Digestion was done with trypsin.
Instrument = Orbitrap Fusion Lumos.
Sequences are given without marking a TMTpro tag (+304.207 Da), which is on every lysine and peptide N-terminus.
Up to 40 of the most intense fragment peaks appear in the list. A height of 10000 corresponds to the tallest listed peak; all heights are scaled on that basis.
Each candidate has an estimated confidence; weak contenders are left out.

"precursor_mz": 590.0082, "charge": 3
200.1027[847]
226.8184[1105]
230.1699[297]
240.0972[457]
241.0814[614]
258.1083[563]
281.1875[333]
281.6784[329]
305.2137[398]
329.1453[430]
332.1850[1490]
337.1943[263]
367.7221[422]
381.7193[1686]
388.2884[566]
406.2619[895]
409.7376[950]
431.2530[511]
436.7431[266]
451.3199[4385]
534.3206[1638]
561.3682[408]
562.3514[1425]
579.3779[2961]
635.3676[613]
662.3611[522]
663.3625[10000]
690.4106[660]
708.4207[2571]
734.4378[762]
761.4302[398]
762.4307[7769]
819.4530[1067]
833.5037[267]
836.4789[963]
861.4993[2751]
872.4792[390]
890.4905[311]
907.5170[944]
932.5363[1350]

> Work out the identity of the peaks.
451.3199: y1; 579.3779: y2; 708.4207: y3; 836.4789: y4; 907.5170: y5; 406.2619: b1; 534.3206: b2; 663.3625: b3; 762.4307: b4; 861.4993: b5; 932.5363: b6; 561.3682: y2-18; 562.3514: y2-17; 281.6784: y2-17^2+; 690.4106: y3-18; 819.4530: y4-17; 409.7376: y4-18^2+; 890.4905: y5-17; 635.3676: a3; 734.4378: a4; 833.5037: a5; 200.1027: int AQ; 240.0972: int QE-18; 258.1083: int QE; 329.1453: int AQE; 305.2137: tag ion

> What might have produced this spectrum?
TQEVVAQEQK, high, 99%

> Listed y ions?
y1, y2, y3, y4 and y5.

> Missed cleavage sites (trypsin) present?
None were missed.